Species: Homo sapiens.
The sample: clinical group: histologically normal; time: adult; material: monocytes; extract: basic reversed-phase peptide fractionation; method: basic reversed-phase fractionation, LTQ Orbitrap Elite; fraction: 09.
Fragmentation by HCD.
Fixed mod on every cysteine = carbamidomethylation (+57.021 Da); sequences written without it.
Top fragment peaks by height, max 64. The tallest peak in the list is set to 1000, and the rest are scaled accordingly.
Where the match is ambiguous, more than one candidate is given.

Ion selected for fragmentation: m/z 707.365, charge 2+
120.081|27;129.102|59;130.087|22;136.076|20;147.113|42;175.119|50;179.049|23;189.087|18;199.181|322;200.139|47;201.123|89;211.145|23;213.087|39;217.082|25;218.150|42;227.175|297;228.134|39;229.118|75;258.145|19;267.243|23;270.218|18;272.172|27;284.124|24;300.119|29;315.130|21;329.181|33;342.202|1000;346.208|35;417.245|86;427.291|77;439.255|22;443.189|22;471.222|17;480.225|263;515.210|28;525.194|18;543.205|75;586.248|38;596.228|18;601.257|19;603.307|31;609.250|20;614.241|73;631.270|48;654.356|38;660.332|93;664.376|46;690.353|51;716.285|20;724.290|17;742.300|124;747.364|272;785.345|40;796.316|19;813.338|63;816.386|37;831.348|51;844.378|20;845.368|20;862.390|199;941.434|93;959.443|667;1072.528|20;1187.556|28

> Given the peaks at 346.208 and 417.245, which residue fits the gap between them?
Delta = 71.037; match: alanine (A) (residue mass 71.037).

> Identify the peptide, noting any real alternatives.
LLDLPN[Deamidated]SGGEAQAK (very strong)

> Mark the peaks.
129.10 y1-H2O, 130.09 y1-NH3, 147.11 y1, 199.18 a2, 200.14 y2-H2O, 201.12 y2-NH3, 211.15 int(LP), 213.09 int(PN[Deamidated]), 218.15 y2, 227.18 b2, 229.12 int(LD), 300.12 int(PN[Deamidated]S), 315.13 int(GGEA), 329.18 y3-NH3, 342.20 b3, 346.21 y3, 417.25 y4, 439.26 int(LDLP), 471.22 y10-H2O^2, 480.23 y10^2, 543.21 int(PN[Deamidated]SGGE), 603.31 y6, 660.33 y7, 747.36 y8, 844.38 y9-H2O, 845.37 y9-NH3, 862.39 y9, 941.43 y10-H2O, 959.44 y10, 1072.53 y11, 1187.56 y12

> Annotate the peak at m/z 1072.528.
The peak at m/z 1072.528 is y11: the last 11 residues (LPNSGGEAQAK), charge 1+.

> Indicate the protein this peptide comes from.
3-hydroxyacyl-CoA dehydrogenase type-2 (HSD17B10, Q99714), residues 39 to 52.

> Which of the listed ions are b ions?
b2 and b3.

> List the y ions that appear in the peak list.
y1, y2, y3, y4, y6, y7, y8, y9, y10, y11 and y12.